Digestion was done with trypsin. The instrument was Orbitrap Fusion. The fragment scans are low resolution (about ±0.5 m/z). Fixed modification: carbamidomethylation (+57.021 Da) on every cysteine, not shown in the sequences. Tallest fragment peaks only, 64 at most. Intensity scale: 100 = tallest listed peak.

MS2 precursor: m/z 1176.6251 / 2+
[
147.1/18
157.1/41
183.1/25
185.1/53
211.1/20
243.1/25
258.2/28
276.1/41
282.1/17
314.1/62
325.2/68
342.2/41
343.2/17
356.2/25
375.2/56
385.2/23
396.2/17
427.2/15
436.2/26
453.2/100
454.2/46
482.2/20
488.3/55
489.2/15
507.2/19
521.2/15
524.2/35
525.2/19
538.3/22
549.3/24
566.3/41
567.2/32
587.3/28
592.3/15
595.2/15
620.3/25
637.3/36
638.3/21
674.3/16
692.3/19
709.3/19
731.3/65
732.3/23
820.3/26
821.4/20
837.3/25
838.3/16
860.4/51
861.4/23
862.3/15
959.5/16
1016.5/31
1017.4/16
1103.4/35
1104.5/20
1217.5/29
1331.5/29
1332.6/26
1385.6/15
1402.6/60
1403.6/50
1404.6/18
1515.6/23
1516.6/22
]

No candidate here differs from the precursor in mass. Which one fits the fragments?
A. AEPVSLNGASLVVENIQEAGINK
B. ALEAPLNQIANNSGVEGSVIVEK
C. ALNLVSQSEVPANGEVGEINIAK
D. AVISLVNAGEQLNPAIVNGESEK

Answer: B, ALEAPLNQIANNSGVEGSVIVEK. Matched ions (b and y): 2 for A, 22 for B, 2 for C and 3 for D.

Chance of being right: 0.99
Marked peaks:
* 147.1 = y1
* 276.1 = y2
* 375.2 = y3
* 488.3 = y4
* 587.3 = y5
* 674.3 = y6
* 731.3 = y7
* 860.4 = y8
* 959.5 = y9
* 1016.5 = y10
* 1103.4 = y11
* 1217.5 = y12
* 1331.5 = y13
* 1402.6 = y14
* 1515.6 = y15
* 185.1 = b2
* 314.1 = b3
* 385.2 = b4
* 482.2 = b5
* 595.2 = b6
* 709.3 = b7
* 837.3 = b8
* 258.2 = y2-H2O
* 1385.6 = y14-NH3
* 692.3 = b7-NH3
* 820.3 = b8-NH3
* 157.1 = a2
* 489.2 = y4 iso1
* 732.3 = y7 iso1
* 838.3 = b8 iso1
* 861.4 = y8 iso1
* 1017.4 = y10 iso1
* 1104.5 = y11 iso1
* 1332.6 = y13 iso1
* 1403.6 = y14 iso1
* 1516.6 = y15 iso1